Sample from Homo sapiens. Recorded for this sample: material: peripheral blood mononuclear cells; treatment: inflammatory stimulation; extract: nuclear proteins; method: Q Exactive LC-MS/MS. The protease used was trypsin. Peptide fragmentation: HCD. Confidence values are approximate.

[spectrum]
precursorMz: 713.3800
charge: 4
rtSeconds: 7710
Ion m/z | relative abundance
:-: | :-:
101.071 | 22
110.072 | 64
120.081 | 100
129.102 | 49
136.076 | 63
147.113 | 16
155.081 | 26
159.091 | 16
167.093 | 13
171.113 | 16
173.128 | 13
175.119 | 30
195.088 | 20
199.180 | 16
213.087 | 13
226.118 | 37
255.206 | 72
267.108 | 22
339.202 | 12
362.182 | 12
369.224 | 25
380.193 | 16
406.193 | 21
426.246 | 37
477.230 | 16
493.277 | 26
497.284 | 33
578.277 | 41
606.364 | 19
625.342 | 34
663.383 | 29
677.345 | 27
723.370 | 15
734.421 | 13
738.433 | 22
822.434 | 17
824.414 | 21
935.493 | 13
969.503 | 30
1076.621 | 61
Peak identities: y1 +R = 175.119; y3 +PP = 369.224; y4 +G = 426.246; y5 +A = 497.284; y6 +Q = 625.342; y7 +L = 738.433; y11 = 1076.621; b2 +HE = 267.108; b3 +L = 380.193; b4 +L = 493.277; b5 +L = 606.364; b6 +G = 663.383; b7 +A = 734.421; b10 +GSG = 935.493; b3-H2O = 362.182; internal PGA = 226.118; internal PGAL = 339.202; immonium Q = 101.071; immonium H = 110.072
Leading candidate: HELLLGAGSGPGAGQQQATPGALLQAGPPR as its M+1 isotope, medium, 75%